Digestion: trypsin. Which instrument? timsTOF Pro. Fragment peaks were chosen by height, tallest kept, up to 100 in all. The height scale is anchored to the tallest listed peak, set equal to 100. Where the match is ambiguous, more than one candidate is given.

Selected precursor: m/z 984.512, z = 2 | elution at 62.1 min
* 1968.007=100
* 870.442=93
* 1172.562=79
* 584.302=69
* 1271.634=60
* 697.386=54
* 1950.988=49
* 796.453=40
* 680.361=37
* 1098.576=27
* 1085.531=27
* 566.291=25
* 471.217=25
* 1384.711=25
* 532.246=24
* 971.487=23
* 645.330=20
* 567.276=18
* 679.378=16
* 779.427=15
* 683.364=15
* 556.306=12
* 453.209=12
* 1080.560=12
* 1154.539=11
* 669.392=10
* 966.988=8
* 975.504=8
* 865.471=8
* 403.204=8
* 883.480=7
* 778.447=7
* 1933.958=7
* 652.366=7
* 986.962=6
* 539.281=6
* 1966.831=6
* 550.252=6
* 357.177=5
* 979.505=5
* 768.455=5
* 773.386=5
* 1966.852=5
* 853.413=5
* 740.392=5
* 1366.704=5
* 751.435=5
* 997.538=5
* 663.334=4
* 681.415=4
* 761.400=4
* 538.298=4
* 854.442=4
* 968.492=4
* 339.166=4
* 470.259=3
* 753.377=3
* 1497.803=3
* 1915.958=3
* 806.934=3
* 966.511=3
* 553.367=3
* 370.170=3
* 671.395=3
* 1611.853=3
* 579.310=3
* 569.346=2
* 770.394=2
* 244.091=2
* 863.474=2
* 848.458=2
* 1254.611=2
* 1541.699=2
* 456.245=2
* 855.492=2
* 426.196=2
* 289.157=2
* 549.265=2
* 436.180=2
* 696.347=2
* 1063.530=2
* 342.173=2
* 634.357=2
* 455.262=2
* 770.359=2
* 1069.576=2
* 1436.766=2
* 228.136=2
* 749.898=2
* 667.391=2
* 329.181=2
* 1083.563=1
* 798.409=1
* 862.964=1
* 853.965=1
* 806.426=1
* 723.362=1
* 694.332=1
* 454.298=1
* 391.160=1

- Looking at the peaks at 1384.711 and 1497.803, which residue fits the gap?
  Peak-to-peak difference 113.092; matches leucine or isoleucine (L/I), residue mass 113.084.

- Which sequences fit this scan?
  ENINLIVSNTPQIENNR 99%

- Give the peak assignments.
  m/z 228.14: internal NI
m/z 244.09: b2+
m/z 289.16: y2+
m/z 329.18: a3+
m/z 339.17: b3-H2O+
m/z 357.18: b3+
m/z 403.20: y3+
m/z 453.21: b4-H2O+
m/z 454.30: internal INLI
m/z 455.26: internal NINL
m/z 471.22: b4+
m/z 532.25: y4+
m/z 556.31: a5+
m/z 566.29: b5-H2O+
m/z 567.28: b5-NH3+
m/z 584.30: b5+
m/z 645.33: y5+
m/z 669.39: a6+
m/z 679.38: b6-H2O+
m/z 680.36: b6-NH3+
m/z 697.39: b6+
m/z 740.39: y13-H2O++
m/z 768.46: a7+
m/z 773.39: y6+
m/z 778.45: b7-H2O+
m/z 779.43: b7-NH3+
m/z 796.45: b7+
m/z 806.43: y14++
m/z 853.41: y7-NH3+
m/z 853.97: y15-H2O++
m/z 854.44: y15-NH3++
m/z 855.49: a8+
m/z 862.96: y15++
m/z 865.47: b8-H2O+
m/z 870.44: y7+
m/z 883.48: b8+
m/z 971.49: y8+
m/z 975.50: parent-H2O++
m/z 979.51: b9-H2O+
m/z 997.54: b9+
m/z 1080.56: b10-H2O+
m/z 1085.53: y9+
m/z 1098.58: b10+
m/z 1154.54: y10-H2O+
m/z 1172.56: y10+
m/z 1254.61: y11-NH3+
m/z 1271.63: y11+
m/z 1366.70: y12-H2O+
m/z 1384.71: y12+
m/z 1436.77: b13+
m/z 1497.80: y13+
m/z 1611.85: y14+
m/z 1968.01: parent+

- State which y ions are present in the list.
  y2, y3, y4, y5, y6, y7, y8, y9, y10, y11, y12, y13, y14 and y15.

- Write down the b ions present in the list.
  b2, b3, b4, b5, b6, b7, b8, b9, b10 and b13.

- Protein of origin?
  Alpha-2-macroglobulin-like (LOC115163232, A0A674CID2, Salmo trutta), residues 429 to 445.

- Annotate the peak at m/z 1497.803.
  The annotation at m/z 1497.803 is y13+, which stands for the last 13 residues (LIVSNTPQIENNR), charge 1+.